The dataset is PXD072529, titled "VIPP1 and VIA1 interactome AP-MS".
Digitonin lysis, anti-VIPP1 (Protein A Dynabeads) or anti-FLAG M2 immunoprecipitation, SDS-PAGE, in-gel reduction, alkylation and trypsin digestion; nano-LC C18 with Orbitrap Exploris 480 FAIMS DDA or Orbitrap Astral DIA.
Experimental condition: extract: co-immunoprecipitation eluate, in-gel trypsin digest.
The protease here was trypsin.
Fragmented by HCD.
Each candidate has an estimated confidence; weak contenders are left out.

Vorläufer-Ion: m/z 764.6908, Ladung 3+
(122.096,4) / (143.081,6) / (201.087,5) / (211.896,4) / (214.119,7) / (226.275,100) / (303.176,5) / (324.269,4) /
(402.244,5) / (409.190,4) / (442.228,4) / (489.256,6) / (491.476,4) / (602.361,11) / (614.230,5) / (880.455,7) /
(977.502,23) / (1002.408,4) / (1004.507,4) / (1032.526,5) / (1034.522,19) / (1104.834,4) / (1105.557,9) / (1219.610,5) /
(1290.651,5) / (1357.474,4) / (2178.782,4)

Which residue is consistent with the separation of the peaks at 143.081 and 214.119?
For a gap of 71.038, the match is alanine (A), with residue mass 71.037.

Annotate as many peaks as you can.
y2 = 303.176, y3 = 402.244, y5 = 602.361, y7 = 880.455, y8 = 977.502, y8^2+ = 489.256, y9 = 1034.522, y10 = 1105.557, y11 = 1219.610, y12 = 1290.651, b2 = 143.081, b3 = 214.119, b5 = 442.228, b11 = 1002.408, internal-AE = 201.087

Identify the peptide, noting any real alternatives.
AAAEVMDGEGAANAGPDYSIVQR
Probability correct: 99%